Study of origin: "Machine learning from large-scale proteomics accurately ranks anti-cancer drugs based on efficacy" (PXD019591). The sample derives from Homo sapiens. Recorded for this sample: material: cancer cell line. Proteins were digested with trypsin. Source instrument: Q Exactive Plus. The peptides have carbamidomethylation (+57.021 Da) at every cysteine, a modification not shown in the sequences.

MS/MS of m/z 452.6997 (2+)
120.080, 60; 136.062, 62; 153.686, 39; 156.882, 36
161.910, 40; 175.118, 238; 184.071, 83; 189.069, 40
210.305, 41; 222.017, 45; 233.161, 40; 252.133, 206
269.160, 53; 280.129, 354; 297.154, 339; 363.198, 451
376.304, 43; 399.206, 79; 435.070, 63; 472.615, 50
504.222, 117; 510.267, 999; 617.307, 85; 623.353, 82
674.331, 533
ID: S[+79.9663]NLFTSR
Match probability: 65%
Close rivals: S[+79.9663]NIFTSR 35%
The sequence fits with Ile and with Leu.
Assigned peaks, assuming the first: imm F = 120.080 | y1 = 175.118 | b2-H3PO4 = 184.071 | b3-H3PO4 = 297.154 | y3 = 363.198 | y4 = 510.267 | y5 = 623.353